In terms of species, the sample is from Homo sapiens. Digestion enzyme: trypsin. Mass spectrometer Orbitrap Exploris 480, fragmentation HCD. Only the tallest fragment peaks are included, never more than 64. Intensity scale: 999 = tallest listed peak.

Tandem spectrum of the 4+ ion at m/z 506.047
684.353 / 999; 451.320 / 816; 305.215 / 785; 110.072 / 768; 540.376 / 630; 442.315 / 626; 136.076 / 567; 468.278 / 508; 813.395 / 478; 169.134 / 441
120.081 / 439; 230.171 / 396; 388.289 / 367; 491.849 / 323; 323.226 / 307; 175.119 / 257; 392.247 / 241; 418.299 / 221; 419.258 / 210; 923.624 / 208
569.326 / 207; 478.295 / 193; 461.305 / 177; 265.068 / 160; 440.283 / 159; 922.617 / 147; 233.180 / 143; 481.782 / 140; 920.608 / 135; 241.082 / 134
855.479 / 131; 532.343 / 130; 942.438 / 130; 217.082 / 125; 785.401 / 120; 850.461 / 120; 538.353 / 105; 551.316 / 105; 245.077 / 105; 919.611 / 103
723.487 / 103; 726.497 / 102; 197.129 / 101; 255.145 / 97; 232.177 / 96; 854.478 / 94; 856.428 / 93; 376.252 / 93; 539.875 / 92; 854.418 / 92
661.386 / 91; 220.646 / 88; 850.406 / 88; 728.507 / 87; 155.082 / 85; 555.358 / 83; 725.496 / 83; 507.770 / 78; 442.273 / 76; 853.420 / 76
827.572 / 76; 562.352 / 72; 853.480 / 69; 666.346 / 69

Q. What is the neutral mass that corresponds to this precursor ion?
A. Result 2020.159 Da; calc: (m/z − 1.00728) × 4.

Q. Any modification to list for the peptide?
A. Yes, the peptide has a TMTpro tag on the N-terminus, a TMTpro tag on K8 and a TMTpro tag on K9.

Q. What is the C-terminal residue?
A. The residue is lysine (K).

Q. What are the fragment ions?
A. 451.32: y1; 442.32: y2(2+); 491.85: y3(2+); 540.38: y4(2+); 468.28: b1; 569.33: b2; 684.35: b3; 813.40: b4; 942.44: b5; 551.32: b2-18; 666.35: b3-18; 440.28: a1; 785.40: a4; 136.08: immonium Y; 305.22: tag ion

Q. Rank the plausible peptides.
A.
1) (tmtpro)-YTDEEPVK(tmtpro)K(tmtpro) (99%)